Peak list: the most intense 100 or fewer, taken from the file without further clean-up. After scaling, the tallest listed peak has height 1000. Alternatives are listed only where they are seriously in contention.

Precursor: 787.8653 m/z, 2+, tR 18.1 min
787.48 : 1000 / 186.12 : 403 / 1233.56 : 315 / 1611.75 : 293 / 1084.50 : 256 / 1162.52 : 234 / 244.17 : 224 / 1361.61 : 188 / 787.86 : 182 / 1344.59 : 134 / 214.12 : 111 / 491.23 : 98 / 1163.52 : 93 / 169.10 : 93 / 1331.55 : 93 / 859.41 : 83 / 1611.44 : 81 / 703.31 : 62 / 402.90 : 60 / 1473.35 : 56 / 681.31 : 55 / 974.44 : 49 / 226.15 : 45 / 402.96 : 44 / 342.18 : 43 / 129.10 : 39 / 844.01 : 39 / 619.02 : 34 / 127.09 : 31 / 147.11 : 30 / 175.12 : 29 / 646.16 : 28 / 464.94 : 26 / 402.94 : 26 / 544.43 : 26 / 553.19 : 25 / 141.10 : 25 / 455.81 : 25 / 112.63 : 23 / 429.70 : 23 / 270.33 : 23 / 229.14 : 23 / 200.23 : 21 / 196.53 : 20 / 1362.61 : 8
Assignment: NVQASTDRPDC[Carbamidomethyl]SPK
Estimated confidence: high, 99%
Elemental formula: C62H103N21O25S; Calculated mass: 1573.7155 Da; Organism: Schistosoma mansoni; Neutral mass: 1573.716 Da; Order not fixed by the main ion series: N1-V2, S5-T6, P9-D10, C11-S12
Annotated peaks: 129.10: y1-H2O | 147.11: y1 | 186.12: a2 | 214.12: b2 | 226.15: y2-H2O | 244.17: y2 | 342.18: b3 | 491.23: y4 | 681.31: y12(2+) | 703.31: y6 | 787.86: precursor(2+) | 859.41: y7 | 974.44: y8 | 1084.50: b10 | 1162.52: y10 | 1163.52: y10 M+1 | 1233.56: y11 | 1344.59: y12-NH3 | 1361.61: y12 | 1362.61: y12 M+1

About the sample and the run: Taxonomy: Schistosoma mansoni. Experimental condition: material: esophageal fragment; time: adult, 45 days after mouse infection. Digestion: trypsin.